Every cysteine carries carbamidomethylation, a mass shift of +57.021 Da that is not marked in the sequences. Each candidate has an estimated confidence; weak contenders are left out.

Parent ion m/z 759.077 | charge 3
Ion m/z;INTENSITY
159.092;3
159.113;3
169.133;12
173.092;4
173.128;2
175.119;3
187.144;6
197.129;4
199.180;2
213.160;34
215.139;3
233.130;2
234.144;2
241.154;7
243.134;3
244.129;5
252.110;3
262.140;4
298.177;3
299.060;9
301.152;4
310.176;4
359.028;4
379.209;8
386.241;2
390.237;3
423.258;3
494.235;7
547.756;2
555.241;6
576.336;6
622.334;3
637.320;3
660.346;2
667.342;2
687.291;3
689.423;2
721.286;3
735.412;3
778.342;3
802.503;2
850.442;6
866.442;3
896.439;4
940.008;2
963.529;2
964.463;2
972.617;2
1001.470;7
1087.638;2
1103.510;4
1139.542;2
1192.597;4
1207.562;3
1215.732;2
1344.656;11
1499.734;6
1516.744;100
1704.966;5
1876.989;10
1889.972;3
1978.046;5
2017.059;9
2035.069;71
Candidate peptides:
#1 (+26.02)-TLGTGDFENVKDGLLISVKDK: 0.80
Peak annotations:
- a2, 213.160
- b2, 241.154
- y2-H2O, 244.129
- y2, 262.140
- b3, 298.177
- internal KDG, 301.152
- y3, 390.237
- y5, 576.336
- y6, 689.423
- y7, 802.503
- b16^2, 850.442
- y9, 972.617
- y10, 1087.638
- y11, 1215.732
- y15, 1704.966
- y17, 1876.989
- y18, 1978.046
- y19-H2O, 2017.059
- y19, 2035.069

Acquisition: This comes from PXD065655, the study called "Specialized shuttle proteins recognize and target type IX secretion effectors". Sample source (organism): Flavobacterium johnsoniae. Cells cross-linked with DSSO, lysed in DDM, anti-GFP agarose pull-down, short SDS-PAGE stacking, in-gel trypsin digest; nanoLC C18 50 cm, Q Exactive Plus, data-dependent top-10 HCD, label-free quantification. Sample conditions: strain: CJ1827 (streptomycin-resistant derivative of ATCC 17061); material: cell lysate; medium: Casitone Yeast Extract (CYE); extract: anti-GFP co-immunoprecipitation after DSSO cross-linking. The protease used was trypsin. The peptides were measured on Q Exactive Plus. Charge deconvolution was applied to those fragments whose charge was readable.